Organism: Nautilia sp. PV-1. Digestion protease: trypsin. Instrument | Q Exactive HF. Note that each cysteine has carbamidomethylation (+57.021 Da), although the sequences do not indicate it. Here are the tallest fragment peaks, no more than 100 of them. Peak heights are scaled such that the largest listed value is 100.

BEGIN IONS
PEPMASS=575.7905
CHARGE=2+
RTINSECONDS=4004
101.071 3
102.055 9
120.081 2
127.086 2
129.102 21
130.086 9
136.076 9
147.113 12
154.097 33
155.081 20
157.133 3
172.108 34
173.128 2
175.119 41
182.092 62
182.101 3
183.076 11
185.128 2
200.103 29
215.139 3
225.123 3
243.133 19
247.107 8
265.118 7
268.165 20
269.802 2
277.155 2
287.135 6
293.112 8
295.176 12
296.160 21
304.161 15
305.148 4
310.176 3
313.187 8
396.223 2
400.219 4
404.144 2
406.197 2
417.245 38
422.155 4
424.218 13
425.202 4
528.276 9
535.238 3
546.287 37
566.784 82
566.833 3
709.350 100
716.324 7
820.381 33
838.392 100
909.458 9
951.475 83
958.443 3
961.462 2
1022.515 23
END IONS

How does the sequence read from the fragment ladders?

Precursor record: m/z 575.7905 | charge 2+ | neutral mass 1149.566 Da.

Take water plus a proton (19.018) as the start and read the y series from the C-terminus:
y1 175.119: +156.101 = R
y2 304.161: +129.042 = E
y3 417.245: +113.084 = L/I
y4 546.287: +129.042 = E
y5 709.350: +163.063 = Y
y6 838.392: +129.042 = E
y7 951.475: +113.083 = L/I
y8 1022.515: +71.040 = A
From the final y ion to the full peptide (MH+): 128.06 = Q

b-ion ladder, read starting at the N-terminus, from a single proton (1.007):
b2 200.103: +199.096 = a mass that would fit A + Q
b3 313.187: +113.084 = L/I

The spectrum matches QAIEYEIER, whose calculated mass is 1149.567 Da. Caveat: nothing in these steps tells L from I.

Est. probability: 99%
Fragment assignments: y1 +R 175.119; y2 +E 304.161; y3 +I 417.245; y4 +E 546.287; y5 +Y 709.350; y6 +E 838.392; y7 +I 951.475; y8 +A 1022.515; b2 +QA 200.103; b3 +I 313.187; y2-NH3 287.135; y3-NH3 400.219; y4-H2O 528.276; y6-H2O 820.381; b2-H2O 182.092; b2-NH3 183.076; b3-H2O 295.176; b3-NH3 296.160; b4-H2O 424.218; b4-NH3 425.202; b6-H2O 716.324; b8-H2O 958.443; a1 101.071; a2 172.108; p-H2O 2+ 566.784; internal AI-CO 157.133; internal AI 185.128; internal IE-CO 215.139; internal IE-H2O 225.123; internal IE 243.133; internal EY-CO 265.118; internal EY 293.112; internal EYE-H2O 404.144; internal IEY 406.197; internal EYE 422.155; internal IEYE 535.238; imm E 102.055; imm Y 136.076